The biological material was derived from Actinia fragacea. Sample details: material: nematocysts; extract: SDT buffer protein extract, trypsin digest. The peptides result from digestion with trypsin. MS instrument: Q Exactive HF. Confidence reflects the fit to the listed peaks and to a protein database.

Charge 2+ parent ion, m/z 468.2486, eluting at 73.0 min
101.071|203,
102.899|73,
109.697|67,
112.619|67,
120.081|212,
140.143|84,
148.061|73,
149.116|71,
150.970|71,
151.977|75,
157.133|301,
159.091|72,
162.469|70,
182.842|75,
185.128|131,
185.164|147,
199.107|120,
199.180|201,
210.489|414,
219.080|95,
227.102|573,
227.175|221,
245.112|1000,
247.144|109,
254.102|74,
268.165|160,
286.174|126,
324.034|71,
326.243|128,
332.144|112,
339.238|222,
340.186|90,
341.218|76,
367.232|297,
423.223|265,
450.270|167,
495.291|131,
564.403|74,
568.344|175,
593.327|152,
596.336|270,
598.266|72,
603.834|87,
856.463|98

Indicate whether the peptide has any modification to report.
No reportable modification.

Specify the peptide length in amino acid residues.
A total of 8 residues.

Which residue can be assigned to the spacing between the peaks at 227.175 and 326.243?
The gap is 99.068, which matches valine (V), residue mass 99.068.

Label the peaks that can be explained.
y1 +E 148.061; y2 +P 245.112; y3 +S 332.144; b2 +IL 227.175; b3 +V 326.243; y2-H2O 227.102; a2 199.180; imm F 120.081

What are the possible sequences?
ILVFMSPE
Certainty: 99%

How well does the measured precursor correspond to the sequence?
The error is -0.8 ppm relative to the theoretical m/z of 468.2490.